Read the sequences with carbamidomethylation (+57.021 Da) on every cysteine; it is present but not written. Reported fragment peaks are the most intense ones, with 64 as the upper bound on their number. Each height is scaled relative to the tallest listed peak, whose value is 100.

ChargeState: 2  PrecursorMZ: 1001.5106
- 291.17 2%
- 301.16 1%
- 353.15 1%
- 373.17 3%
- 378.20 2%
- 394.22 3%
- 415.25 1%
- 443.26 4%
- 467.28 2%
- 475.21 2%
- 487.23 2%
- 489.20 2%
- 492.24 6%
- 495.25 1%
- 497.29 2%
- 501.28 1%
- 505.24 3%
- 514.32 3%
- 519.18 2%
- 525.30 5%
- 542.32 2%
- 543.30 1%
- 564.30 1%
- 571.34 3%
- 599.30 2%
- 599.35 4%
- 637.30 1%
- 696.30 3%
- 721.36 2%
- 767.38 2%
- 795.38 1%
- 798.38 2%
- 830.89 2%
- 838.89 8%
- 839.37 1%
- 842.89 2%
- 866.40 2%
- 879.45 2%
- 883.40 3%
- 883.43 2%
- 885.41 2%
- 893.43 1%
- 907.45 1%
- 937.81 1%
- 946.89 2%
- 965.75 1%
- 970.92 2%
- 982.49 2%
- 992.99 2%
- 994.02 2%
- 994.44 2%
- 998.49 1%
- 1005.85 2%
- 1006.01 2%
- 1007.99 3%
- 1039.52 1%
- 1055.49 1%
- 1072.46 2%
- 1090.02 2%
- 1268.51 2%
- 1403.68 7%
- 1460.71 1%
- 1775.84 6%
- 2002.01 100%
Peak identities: 291.17 y3+ +GSK; 378.20 y4+ +S; 492.24 y5+ +N; 883.43 y8+ +YDI; 982.49 y9+ +V; 1039.52 y10+ +G; 1403.68 y14+; 1460.71 y15+ +G; 795.38 y16++ +E; 838.89 y17++ +S; 1775.84 y18+ +V; 542.32 b5+; 599.35 b6+ +G; 475.21 y5-NH3+; 866.40 y8-NH3+; 514.32 a5+; 571.34 a6+; 992.99 precursor-NH3++; 2002.01 precursor+; 373.17 internal-VSEG
Proposed peptides: {"LLVSEGPN[Ammonia-loss]GLGVYDINSGSK": "70%"}
Precursor neutral mass: 2001.007 Da

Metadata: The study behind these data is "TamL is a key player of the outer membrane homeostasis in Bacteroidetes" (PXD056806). The sample was prepared from Flavobacterium johnsoniae. Sample details: medium: CYE medium. Digestion: trypsin. Mass spectrometer used: timsTOF Pro.